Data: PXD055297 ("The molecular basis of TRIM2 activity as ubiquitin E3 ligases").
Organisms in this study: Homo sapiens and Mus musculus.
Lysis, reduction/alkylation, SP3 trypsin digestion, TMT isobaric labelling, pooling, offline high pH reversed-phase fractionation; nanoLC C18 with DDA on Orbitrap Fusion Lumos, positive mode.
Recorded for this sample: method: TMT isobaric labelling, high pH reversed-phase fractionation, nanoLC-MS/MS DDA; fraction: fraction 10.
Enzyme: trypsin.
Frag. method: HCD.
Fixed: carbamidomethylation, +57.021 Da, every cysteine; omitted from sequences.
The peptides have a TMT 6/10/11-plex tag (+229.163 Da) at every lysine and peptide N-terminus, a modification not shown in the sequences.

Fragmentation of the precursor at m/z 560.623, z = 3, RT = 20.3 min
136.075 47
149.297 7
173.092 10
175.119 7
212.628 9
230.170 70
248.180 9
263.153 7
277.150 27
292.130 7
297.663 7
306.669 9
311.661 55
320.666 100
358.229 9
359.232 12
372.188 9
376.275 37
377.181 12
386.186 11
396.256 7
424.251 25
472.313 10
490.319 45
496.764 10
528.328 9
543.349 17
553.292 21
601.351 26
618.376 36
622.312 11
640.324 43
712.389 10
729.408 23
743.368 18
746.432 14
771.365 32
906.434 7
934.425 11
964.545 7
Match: GHESMYQQNK, near certain
Modifications: only the fixed ones
Theoretical neutral mass: 1678.8503 Da
Share of listed intensity explained: 82%
Cleavages seen: 8 of 9
Protein's organism: Mus musculus
Order not shown by the fragments: G1-H2
Annotation:
136.08 → imm. Y
212.63 → b2++
230.17 → intact tag
277.15 → b3++
292.13 → int YQ
311.66 → b4-H2O++
320.67 → b4++
376.28 → y1
377.18 → b5-H2O++
386.19 → b5++
396.26 → a2
424.25 → b2
490.32 → y2
553.29 → b3
601.35 → y3-NH3
618.38 → y3
622.31 → b4-H2O
640.32 → b4
729.41 → y4-NH3
743.37 → a5
746.43 → y4
771.37 → b5
906.43 → a6
934.43 → b6